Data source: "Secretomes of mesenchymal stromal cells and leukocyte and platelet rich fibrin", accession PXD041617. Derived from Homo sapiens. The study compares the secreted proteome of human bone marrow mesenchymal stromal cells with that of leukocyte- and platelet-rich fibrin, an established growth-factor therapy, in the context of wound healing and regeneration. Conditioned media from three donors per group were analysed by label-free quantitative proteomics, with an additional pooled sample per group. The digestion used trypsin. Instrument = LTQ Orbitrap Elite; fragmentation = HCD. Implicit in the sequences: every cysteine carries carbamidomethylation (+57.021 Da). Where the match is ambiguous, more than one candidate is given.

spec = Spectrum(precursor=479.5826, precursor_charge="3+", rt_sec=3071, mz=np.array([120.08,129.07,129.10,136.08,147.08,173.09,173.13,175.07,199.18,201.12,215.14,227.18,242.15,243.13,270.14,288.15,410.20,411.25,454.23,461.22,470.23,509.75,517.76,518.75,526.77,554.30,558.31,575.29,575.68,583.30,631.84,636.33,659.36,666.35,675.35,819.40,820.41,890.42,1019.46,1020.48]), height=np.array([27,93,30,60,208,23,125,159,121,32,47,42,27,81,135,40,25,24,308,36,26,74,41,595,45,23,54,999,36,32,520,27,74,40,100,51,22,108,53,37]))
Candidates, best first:
1. SSLLEACTFRRP (confidence 90%)
Modified residues: only the fixed ones; Molecular formula: C61H101N19O19S; Mass error: +1.2 ppm; Intensity explained: 89%; Bond coverage: 5 of 11; Source protein: Serotransferrin (TF, P02787); Protein's organism: Homo sapiens; Precursor neutral mass: 1435.726 Da; Order not shown by the fragments: A6-P12
Identified fragments: y7++ = 454.23, y8++ = 518.75, y9++ = 575.29, y10++ = 631.84, y11++ = 675.35, b2 = 175.07, b3 = 288.15, y3-NH3 = 411.25, y4-NH3 = 558.31, y5-NH3 = 659.36, y6-NH3 = 819.40, y6-NH3++ = 410.20, y7-NH3 = 890.42, y8-NH3 = 1019.46, y8-H2O++ = 509.75, y11-H2O++ = 666.35, b3-H2O = 270.14, b6-H2O = 583.30, a2 = 147.08, internal SL-CO = 173.13, internal LL-CO = 199.18, internal SL = 201.12, internal LE-CO = 215.14, internal LL = 227.18, internal LE = 243.13, immonium F = 120.08